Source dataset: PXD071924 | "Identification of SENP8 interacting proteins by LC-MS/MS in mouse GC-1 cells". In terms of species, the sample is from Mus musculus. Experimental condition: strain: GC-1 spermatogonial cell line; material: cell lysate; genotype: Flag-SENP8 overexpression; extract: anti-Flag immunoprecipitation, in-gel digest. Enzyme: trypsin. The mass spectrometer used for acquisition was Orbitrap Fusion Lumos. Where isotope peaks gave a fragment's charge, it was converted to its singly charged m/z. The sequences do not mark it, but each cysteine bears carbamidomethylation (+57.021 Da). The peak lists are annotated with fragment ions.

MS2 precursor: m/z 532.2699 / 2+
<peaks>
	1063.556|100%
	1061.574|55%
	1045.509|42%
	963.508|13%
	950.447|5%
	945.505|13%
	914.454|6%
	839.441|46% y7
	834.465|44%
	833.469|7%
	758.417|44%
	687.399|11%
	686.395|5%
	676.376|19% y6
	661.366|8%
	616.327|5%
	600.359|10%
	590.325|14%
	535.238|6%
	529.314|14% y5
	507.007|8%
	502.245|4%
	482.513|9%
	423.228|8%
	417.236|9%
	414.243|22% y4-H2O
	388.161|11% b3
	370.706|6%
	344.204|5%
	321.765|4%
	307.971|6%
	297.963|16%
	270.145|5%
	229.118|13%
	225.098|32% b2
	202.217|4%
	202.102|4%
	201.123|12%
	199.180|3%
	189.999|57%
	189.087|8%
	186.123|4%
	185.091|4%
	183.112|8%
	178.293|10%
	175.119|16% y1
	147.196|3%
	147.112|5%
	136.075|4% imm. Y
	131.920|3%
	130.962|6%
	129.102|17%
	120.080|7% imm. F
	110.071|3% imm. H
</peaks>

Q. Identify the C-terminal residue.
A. R, that is, arginine.

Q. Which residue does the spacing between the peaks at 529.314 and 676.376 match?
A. With a residue mass of 147.068, phenylalanine (F) matches the gap of 147.062.

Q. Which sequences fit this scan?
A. SHYFPGSLR (95%)

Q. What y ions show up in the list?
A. y1, y5, y6 and y7.

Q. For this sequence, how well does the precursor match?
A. The theoretical value, m/z 532.2696, yields a relative error of +0.5 ppm.